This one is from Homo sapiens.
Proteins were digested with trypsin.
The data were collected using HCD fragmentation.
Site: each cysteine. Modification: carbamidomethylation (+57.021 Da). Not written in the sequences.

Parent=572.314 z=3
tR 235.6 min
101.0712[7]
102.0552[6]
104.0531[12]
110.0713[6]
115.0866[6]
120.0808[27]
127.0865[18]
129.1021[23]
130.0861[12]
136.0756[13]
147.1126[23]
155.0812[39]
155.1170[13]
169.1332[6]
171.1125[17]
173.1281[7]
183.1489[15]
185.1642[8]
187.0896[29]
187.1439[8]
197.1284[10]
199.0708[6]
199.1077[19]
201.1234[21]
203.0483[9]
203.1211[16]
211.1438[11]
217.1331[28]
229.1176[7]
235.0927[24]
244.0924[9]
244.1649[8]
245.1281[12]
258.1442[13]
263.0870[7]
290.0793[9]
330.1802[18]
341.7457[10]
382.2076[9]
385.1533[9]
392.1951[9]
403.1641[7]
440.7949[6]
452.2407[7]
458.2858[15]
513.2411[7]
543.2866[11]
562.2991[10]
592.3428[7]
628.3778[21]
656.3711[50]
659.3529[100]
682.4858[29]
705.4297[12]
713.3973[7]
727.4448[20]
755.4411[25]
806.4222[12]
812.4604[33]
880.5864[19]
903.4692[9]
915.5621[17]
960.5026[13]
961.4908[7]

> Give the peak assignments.
102.0552 → immonium E
104.0531 → immonium M
120.0808 → immonium F
129.1021 → y1-18
130.0861 → y1-17
147.1126 → y1
330.1802 → y6^2
382.2076 → internal-PGLN
392.1951 → y3
452.2407 → y8^2
543.2866 → b5
562.2991 → y5
628.3778 → a6
656.3711 → b6
659.3529 → y6
727.4448 → a7
755.4411 → b7
806.4222 → y7
812.4604 → b8
903.4692 → y8
960.5026 → y9

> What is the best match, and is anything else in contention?
GRELSLVGPFPGLNMK (high)

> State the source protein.
Probable serine carboxypeptidase CPVL (CPVL, Q9H3G5), residues 57 to 72.

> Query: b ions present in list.
b5, b6, b7 and b8.

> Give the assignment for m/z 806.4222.
That's y7 at m/z 806.4222, in other words the last 7 residues (FPGLNMK), charge 1+.